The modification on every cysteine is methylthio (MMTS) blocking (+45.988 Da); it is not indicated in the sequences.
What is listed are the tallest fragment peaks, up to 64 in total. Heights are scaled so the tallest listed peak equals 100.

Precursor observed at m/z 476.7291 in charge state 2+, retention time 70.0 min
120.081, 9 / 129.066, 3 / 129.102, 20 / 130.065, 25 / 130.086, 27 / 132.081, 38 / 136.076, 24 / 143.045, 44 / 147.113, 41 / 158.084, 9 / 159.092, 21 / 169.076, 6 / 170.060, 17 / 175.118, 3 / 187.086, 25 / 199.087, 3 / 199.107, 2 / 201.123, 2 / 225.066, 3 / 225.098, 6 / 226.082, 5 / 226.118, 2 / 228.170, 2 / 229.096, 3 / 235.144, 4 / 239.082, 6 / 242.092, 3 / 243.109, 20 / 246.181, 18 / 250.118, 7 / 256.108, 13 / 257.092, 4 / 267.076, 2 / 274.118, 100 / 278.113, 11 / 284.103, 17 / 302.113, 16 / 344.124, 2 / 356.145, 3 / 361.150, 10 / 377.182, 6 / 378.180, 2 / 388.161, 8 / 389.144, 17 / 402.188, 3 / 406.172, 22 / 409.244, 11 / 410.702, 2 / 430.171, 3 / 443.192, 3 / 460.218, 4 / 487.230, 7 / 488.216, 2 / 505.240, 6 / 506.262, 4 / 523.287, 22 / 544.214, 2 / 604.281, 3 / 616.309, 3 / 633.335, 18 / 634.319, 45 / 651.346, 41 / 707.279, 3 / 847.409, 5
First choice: DWQNYVK (0.99)
Chemical formula: C44H61N11O13 | Calculated mass: 951.4450 Da | Matched intensity: 60% | Cleavages seen: 5 of 6 | Protein match: 60S ribosomal protein L13 (AXG93_891s1000, A0A176VM06) | Position in protein: 16-22 | Organism: Marchantia polymorpha | Neutral mass: 951.444 Da | Residues the ladder does not order: D1-W2
Matched peaks:
129.10  y1-H2O
130.09  y1-NH3
136.08  immonium Y
147.11  y1
159.09  immonium W
228.17  y2-H2O
243.11  int QN
246.18  y2
250.12  int NY-CO
274.12  a2
278.11  int NY
284.10  b2-H2O
302.11  b2
377.18  int NYV
406.17  int QNY
409.24  y3
410.70  y6-NH3 2+
430.17  b3
505.24  int QNYV
506.26  y4-NH3
523.29  y4
544.21  b4
634.32  y5-NH3
651.35  y5
707.28  b5

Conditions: The sample under study is from Marchantia polymorpha. Digestion of the proteins employed trypsin. Fragmentation by HCD; spectra measured on Orbitrap Exploris 480.